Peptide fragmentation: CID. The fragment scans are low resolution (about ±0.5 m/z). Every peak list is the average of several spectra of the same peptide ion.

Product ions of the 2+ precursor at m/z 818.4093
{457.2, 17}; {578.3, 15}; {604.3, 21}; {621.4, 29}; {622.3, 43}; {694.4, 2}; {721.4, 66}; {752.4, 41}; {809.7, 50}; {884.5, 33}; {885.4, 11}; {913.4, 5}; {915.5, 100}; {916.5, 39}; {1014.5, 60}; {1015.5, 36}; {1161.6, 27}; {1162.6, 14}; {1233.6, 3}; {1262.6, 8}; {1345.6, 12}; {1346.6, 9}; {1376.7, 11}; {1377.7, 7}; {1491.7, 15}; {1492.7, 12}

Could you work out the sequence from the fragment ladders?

The precursor's neutral mass is 1634.804 Da, given m/z 818.4093 and charge 2+.

y ladder (C-terminus first), start = water + proton (19.018):
y ion 621.4: +602.4 = residues left unassigned
y ion 752.4: +131.0 = M
y ion 915.5: +163.1 = Y
y ion 1014.5: +99.0 = V
y ion 1161.6: +147.1 = F
y ion 1262.6: +101.0 = T
y ion 1376.7: +114.1 = N
Last y ion to whole peptide (MH+): 259.1 = D with the terminal +144.10

b series read N-terminus first; origin at a proton (1.007):
b ion 622.3: +621.3 = residues left unassigned
b ion 721.4: +99.1 = V
b ion 884.5: +163.1 = Y
b ion 1345.6: +461.1 = residues left unassigned
Whole peptide (MH+, less water) minus the last b ion: 272.2 = K(+144.10)

Across the two ladders, b 1345.6 to the complement of y 621.4: 330.2 = residues left unassigned

Result: [+144.1021]-DNTFVYM<330.2>K[+144.1021], incomplete where a mass is shown.

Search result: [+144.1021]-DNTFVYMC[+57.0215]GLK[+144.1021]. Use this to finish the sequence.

C[+57.0215]GL weighs 330.136, for the gap of 330.2.
The whole peptide comes to 1634.804 Da, against 1634.804 measured.

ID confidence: very strong
What each peak is: 457.2 (b3-H2O); 604.3 (b4-H2O or y4-NH3); 621.4 (y4); 622.3 (b4); 721.4 (b5); 752.4 (y5); 809.7 (precursor-H2O^2+); 884.5 (b6); 885.4 (b6 iso1); 915.5 (y6); 916.5 (y6 iso1); 1014.5 (y7); 1161.6 (y8); 1162.6 (y8 iso1); 1262.6 (y9); 1345.6 (b10); 1346.6 (b10 iso1); 1376.7 (y10); 1377.7 (y10 iso1)